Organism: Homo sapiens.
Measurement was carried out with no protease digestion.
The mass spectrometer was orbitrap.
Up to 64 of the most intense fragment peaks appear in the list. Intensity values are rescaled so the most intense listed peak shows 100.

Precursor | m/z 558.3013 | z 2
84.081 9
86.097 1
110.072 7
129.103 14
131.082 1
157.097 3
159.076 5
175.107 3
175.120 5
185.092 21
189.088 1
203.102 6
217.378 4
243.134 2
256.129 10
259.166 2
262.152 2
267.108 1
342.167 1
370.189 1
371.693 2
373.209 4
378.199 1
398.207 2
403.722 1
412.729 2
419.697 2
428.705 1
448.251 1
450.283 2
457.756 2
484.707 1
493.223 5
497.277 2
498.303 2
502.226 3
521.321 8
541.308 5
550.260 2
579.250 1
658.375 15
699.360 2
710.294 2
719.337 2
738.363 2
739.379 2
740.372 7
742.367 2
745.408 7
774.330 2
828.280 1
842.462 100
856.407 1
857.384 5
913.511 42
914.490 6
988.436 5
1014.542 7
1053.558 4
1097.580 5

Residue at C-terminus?
Arginine, written R.

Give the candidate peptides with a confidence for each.
TTAPSHAKFR, 0.99

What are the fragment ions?
  84.08 imm K-NH3
  110.07 imm H
  175.11 a2
  175.12 y1
  185.09 b2-H2O
  203.10 b2
  256.13 b3-H2O
  373.21 y6^2
  412.73 y7-H2O^2
  448.25 y8-H2O^2
  450.28 y3
  521.32 y4
  658.38 y5
  745.41 y6
  842.46 y7
  913.51 y8
  1014.54 y9